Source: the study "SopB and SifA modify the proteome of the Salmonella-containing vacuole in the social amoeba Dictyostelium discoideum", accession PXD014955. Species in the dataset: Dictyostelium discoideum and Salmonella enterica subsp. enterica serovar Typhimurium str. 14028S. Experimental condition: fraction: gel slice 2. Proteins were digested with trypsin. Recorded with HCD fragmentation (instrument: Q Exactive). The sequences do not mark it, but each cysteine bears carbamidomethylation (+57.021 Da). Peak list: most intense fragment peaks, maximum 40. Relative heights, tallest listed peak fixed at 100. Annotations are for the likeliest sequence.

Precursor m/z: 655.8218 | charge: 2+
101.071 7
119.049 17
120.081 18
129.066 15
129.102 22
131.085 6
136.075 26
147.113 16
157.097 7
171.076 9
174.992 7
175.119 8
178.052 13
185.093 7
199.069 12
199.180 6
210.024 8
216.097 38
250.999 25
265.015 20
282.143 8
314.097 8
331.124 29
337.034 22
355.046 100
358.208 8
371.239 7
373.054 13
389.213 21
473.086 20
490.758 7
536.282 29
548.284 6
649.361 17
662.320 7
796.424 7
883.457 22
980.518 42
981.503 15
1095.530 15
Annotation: 101.071 imm Q | 120.081 imm F | 129.102 y(1)-H2O+ | 147.113 y(1)+ | 157.097 internal PS-CO | 185.093 internal PS | 199.069 b(2)-NH3+ | 216.097 b(2)+ | 314.097 b(3)-NH3+ | 331.124 b(3)+ | 389.213 y(3)+ | 490.758 y(8)++ | 536.282 y(4)+ | 548.284 y(9)++ | 649.361 y(5)+ | 796.424 y(6)+ | 883.457 y(7)+ | 980.518 y(8)+ | 1095.530 y(9)+
Candidate peptides: {"TNDPSFIFNQK": "99%"}
Mods: none | Calculated monoisotopic mass: 1309.6303 Da | Share of listed intensity explained: 48% | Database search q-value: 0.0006 | Protein match: Kinesin-related protein 1 (kif1, Q9NGQ2) | Precursor neutral mass: 1309.629 Da | Residues the ladder does not order: T1-N2, N9-Q10